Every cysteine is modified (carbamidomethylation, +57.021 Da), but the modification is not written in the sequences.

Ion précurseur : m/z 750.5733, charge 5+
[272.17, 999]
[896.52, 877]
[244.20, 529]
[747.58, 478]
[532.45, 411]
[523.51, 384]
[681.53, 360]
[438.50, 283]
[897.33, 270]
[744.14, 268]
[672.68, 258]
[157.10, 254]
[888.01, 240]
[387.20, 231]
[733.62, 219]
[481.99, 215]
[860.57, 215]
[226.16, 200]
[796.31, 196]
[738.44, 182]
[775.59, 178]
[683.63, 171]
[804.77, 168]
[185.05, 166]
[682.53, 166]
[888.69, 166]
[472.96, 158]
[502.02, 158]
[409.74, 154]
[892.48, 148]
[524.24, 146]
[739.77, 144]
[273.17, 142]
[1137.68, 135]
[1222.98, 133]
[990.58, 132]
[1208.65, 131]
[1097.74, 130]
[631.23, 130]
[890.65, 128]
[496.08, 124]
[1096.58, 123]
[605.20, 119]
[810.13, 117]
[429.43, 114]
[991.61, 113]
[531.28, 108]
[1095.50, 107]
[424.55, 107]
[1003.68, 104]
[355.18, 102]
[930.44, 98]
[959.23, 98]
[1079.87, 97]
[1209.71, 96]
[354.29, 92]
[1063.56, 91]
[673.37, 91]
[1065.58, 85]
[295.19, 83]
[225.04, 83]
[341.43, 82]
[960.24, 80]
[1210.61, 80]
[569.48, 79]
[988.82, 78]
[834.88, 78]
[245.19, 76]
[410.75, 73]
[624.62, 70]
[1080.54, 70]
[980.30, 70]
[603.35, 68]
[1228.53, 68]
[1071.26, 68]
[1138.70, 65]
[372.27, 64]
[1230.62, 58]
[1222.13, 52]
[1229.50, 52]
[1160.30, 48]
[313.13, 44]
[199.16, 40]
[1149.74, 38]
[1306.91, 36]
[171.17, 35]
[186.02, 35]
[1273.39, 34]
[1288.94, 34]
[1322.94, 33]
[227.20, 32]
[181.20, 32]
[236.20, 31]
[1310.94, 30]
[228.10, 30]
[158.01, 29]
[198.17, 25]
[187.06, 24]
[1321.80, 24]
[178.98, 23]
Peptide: SPQNSHSHSTPSSSVRPNSPSPTALAFGDHPIVQPK
Certainty: very high, 99%
Also possible: n/a
Modifications: none
Molecular formula: C161H250N50O54
Theoretical neutral mass: 3747.8353 Da
Error: -1.4 ppm
Explained intensity: 39%
Precursor neutral mass: 3747.830 Da
Labelled peaks: 896.52: y26 3+, 244.20: y2, 532.45: b10 2+, 523.51: b10-H2O 2+, 681.53: y6, 438.50: b8 2+, 157.10: a2 or b3 2+, 481.99: b9 2+, 226.16: y2-H2O, 738.44: b7, 185.05: b2, 682.53: y6 iso1, 1137.68: y10, 990.58: y9, 1208.65: y11, 496.08: y9 2+ or b5-H2O, 959.23: y28 3+, 1209.71: y11 iso1, 354.29: y3-H2O, 1063.56: b10, 295.19: b3-H2O, 341.43: y6 2+, 569.48: y10 2+, 988.82: y19 2+, 1138.70: y10 iso1, 372.27: y3, 1230.62: b12-NH3, 313.13: b3, 1306.91: b26 2+, 236.20: y4 2+, 1321.80: y12

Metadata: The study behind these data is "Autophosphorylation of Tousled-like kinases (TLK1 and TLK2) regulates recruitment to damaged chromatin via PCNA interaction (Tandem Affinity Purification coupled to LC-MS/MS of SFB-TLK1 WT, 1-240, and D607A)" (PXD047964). Sampled organism(s): Homo sapiens. Sample conditions: strain: HEK293T; material: cells; treatment: tandem affinity purification with SFB-TLK1 bait; extract: streptavidin and S-protein affinity purified complexes. The digest was prepared with trypsin. Measured on Orbitrap Fusion Lumos. MS2 resolution: low (0.5 m/z tolerance).